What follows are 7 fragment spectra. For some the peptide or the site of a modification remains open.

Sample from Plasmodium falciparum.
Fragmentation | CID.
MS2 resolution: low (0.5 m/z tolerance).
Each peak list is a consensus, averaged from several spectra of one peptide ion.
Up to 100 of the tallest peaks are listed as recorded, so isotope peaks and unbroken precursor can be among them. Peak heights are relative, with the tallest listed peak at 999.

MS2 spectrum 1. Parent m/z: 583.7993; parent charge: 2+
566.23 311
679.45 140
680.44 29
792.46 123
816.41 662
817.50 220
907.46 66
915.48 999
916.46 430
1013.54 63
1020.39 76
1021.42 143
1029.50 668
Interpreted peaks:
915.48 y8
1029.50 y9
816.41 y7
916.46 y8 isotope
817.50 y7 isotope
792.46 b7
1020.39 b9
Match: HNVEVVNNNK
Confidence: near certain, 99%
Modified residues: none

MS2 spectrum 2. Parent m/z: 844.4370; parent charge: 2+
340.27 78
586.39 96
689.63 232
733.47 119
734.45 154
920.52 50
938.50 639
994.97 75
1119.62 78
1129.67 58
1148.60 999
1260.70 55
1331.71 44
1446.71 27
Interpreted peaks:
734.45 b7-17
733.47 b7-18
586.39 y5
340.27 b3-17
1129.67 y10-18
1260.70 y11
920.52 y8-17
1331.71 y12
1446.71 y13
Match: QLDALPIPSS(ph)PTLQK
Confidence: likely, 70%
Could also be: QLDALPIPS(ph)SPTLQK, long shot, 15%
Too few site-determining ions to place the modification firmly.

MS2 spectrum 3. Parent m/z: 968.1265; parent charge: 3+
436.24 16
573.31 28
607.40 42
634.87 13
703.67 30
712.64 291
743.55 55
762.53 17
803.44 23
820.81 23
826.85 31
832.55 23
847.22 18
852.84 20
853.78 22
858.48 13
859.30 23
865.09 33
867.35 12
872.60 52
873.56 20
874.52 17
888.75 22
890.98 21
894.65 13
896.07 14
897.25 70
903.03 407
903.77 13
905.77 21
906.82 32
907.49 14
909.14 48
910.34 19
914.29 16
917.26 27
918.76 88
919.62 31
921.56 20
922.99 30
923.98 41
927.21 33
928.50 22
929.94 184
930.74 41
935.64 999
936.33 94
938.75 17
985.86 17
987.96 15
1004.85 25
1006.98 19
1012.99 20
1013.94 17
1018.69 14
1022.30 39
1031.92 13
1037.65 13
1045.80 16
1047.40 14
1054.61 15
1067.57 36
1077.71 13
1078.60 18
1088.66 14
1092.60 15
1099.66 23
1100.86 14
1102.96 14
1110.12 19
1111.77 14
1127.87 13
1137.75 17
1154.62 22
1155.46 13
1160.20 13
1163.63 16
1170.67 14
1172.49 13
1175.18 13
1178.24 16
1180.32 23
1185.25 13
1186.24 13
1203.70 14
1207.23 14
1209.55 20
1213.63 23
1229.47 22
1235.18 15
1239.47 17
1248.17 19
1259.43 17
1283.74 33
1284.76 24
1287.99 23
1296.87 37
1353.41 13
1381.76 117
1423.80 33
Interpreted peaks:
935.64 parent-98^3+
712.64 y12^2+
1381.76 b12-98
743.55 y6
872.60 y7
1022.30 y17-98^2+
1296.87 y22-98^2+
1067.57 b9-18
1423.80 y12
573.31 y4
1213.63 y10
1099.66 y9
853.78 b15-98^2+
873.56 y7 isotope
1100.86 y9 isotope
Match: VLDASYIS(ph)RNS(ph)IPINNLEGLHFNR
Confidence: likely, 80%
Could also be: VLDASY(ph)ISRNS(ph)IPINNLEGLHFNR, long shot, 10%; VLDAS(ph)YISRNS(ph)IPINNLEGLHFNR, long shot, 5%
Too few site-determining ions to place the modification firmly.

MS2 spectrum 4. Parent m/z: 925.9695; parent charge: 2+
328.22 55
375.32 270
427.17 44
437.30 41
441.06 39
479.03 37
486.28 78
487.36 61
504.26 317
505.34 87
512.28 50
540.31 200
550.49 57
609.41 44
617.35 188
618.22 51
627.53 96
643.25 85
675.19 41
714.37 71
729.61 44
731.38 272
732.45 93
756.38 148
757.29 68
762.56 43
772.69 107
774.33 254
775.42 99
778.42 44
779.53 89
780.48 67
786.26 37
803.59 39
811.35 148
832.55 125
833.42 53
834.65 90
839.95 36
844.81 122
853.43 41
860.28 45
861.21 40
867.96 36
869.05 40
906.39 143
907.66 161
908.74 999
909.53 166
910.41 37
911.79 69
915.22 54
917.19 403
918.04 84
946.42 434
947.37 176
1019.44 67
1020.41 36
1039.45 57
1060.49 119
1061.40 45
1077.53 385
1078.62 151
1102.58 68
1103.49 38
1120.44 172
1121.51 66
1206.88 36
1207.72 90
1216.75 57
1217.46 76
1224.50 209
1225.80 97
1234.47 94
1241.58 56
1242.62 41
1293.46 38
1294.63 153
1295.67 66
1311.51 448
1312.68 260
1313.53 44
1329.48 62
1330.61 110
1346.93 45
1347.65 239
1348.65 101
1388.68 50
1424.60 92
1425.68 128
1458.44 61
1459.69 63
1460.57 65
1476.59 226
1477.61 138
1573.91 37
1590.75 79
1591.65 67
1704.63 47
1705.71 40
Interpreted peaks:
1311.51 y11
946.42 y8
917.19 parent-18^2+
1077.53 y9
504.26 y4
731.38 y6
375.32 y3
1312.68 y11 isotope
774.33 b7
1347.65 b12
1476.59 b13
1224.50 y10
540.31 b5
617.35 y5
947.37 y8 isotope
1120.44 b10
1294.63 y11-17
1078.62 y9 isotope
756.38 b7-18
1477.61 b13 isotope
832.55 y7
1060.49 y9-17
1330.61 b12-17
1348.65 b12 isotope
775.42 b7 isotope
627.53 b6
1234.47 b11
732.45 y6 isotope
1424.60 y12
505.34 y4 isotope
1590.75 b14
486.28 y4-18
1217.46 b11-17
714.37 y6-17
1102.58 b10-18
757.29 b7-18 isotope
1591.65 b14 isotope
1019.44 b9
1121.51 b10 isotope
1295.67 y11-17 isotope
1460.57 b13-17 isotope
1459.69 b13-17
328.22 b3
833.42 y7 isotope
618.22 y5 isotope
512.28 a5
1704.63 b15
1061.40 y9-17 isotope
427.17 b4
609.41 b6-18
762.56 y13^2+
1705.71 b15 isotope
1293.46 y11-18
1020.41 b9 isotope
Match: IVDVISFMNTNLENNK
Confidence: near certain, 99%
Modified residues: none

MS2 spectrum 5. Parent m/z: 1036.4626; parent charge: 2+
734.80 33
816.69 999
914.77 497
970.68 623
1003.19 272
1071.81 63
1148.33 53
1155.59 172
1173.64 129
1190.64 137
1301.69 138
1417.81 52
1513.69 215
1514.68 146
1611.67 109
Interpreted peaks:
816.69 y15-98^2+
914.77 b17-98^2+
1513.69 b14-98
1155.59 b11-98
1514.68 b14-98 isotope
1301.69 y11-18
1190.64 y10
1173.64 y10-17
1611.67 b14
1417.81 y12-17
Match: VQDGS(ph)ADEKKDKDDSLNK
Confidence: likely, 75%
Could also be: VQDGSADEKKDKDDS(ph)LNK, long shot, 10%
Too few site-determining ions to place the modification firmly.

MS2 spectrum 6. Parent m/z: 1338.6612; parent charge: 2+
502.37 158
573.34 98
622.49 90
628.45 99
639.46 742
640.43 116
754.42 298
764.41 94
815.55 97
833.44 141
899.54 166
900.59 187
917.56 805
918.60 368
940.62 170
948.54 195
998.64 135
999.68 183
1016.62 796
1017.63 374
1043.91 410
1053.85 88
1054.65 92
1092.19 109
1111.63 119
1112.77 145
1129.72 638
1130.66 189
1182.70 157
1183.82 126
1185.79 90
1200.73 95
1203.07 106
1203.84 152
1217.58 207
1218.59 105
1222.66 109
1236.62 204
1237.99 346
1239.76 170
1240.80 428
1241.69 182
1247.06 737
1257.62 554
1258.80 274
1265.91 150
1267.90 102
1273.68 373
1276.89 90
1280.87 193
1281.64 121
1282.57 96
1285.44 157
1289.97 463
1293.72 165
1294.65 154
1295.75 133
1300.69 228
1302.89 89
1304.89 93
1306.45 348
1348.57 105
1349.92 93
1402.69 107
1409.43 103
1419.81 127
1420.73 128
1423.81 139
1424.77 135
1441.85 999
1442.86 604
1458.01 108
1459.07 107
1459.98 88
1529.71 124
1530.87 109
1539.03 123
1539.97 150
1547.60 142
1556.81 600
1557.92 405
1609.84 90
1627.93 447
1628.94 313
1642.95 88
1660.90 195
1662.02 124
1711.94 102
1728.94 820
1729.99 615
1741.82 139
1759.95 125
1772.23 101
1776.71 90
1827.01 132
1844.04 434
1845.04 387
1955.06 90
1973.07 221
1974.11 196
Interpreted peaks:
1441.85 y12
1728.94 y15
917.56 y7
1016.62 y8
639.46 y5
1247.06 y22^2+
1129.72 y9
1729.99 y15 isotope
1442.86 y12 isotope
1556.81 y13
1257.62 y10
1627.93 y14
1844.04 y16
1043.91 y18^2+
1557.92 y13 isotope
1845.04 y16 isotope
1017.63 y8 isotope
918.60 y7 isotope
1628.94 y14 isotope
754.42 y6
1258.80 y10 isotope
1973.07 y17
1217.58 b12-18
1974.11 y17 isotope
948.54 b9
1660.90 b16
1130.66 y9 isotope
1239.76 y10-18
899.54 y7-18
502.37 y4
833.44 b8
1423.81 y12-18
1424.77 y12-18 isotope
1827.01 y16-17
1420.73 b14 isotope
1419.81 b14
1759.95 b17
1529.71 b15-18
1662.02 b16 isotope
1111.63 y9-18
640.43 y5 isotope
1530.87 b15-18 isotope
1348.57 b13
1218.59 b12-18 isotope
1711.94 y15-17
573.34 b6-18
815.55 b8-18
1955.06 y17-18
1642.95 b16-18
Match: LASGFDLEDTADLAQIVYDHINQK
Confidence: near certain, 99%
Modified residues: none

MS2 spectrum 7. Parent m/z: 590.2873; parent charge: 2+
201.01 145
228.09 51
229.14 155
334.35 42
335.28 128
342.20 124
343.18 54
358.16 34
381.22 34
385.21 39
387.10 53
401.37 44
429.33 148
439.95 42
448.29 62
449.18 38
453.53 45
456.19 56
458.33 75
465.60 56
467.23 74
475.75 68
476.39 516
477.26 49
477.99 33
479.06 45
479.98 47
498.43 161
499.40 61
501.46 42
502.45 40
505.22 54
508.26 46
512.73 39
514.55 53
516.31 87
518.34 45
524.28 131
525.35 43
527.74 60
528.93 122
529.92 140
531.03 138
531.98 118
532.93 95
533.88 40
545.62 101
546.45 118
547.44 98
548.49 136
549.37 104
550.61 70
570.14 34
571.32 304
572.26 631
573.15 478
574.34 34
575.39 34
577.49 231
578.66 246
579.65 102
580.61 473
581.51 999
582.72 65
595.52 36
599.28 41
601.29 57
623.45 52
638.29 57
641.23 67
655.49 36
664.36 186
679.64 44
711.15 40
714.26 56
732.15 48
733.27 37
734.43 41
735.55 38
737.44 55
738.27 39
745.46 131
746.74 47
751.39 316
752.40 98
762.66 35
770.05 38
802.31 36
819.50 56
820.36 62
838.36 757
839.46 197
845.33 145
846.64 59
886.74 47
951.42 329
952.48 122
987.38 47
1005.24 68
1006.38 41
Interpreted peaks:
581.51 parent-18^2+
838.36 y7
476.39 y8^2+
951.42 y8
751.39 y6
839.46 y7 isotope
664.36 y5
229.14 b2
429.33 b4
845.33 b8
201.01 a2
335.28 y2
342.20 b3
952.48 y8 isotope
752.40 y6 isotope
516.31 b5
448.29 y3
820.36 y7-18
714.26 b7-18
987.38 b9-18
Match: DILSSDTLC(cam)R
Confidence: near certain, 99%
Modified residues: carbamidomethylation on C9